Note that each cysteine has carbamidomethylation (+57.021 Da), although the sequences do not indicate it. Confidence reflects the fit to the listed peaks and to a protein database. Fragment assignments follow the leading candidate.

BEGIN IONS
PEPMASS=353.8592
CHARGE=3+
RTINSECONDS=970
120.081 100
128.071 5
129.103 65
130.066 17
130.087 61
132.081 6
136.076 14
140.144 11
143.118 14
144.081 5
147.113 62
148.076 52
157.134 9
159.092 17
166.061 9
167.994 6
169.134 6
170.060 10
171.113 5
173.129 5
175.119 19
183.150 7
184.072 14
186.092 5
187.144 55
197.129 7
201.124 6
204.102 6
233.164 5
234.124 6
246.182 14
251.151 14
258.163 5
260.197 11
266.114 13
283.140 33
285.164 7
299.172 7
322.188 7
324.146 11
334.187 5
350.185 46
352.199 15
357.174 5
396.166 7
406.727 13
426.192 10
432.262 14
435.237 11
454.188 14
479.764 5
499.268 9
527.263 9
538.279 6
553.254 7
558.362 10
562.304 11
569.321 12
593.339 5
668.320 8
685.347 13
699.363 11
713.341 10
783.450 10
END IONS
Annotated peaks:
m/z 129.103: y(1)-H2O+
m/z 130.087: y(1)-NH3+
m/z 136.076: immonium Y
m/z 147.113: y(1)+
m/z 260.197: y(2)+
m/z 538.279: y(4)+
m/z 668.320: b(6)-NH3+
m/z 685.347: b(6)+
Likeliest peptide: KAGQHYDLK, probability 70%; or LGRNGADDLK with an M+1 precursor, probability 5%
More than one peptide fits the precursor and some of the fragments.
Precursor neutral mass: 1058.556 Da

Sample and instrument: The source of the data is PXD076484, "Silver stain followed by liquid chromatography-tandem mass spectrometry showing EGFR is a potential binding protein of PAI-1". Sample from Homo sapiens. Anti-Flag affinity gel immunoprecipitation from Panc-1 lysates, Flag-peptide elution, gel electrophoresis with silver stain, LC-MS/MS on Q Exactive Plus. The protease used was trypsin. The instrument was Q Exactive Plus, and the fragmentation method was HCD.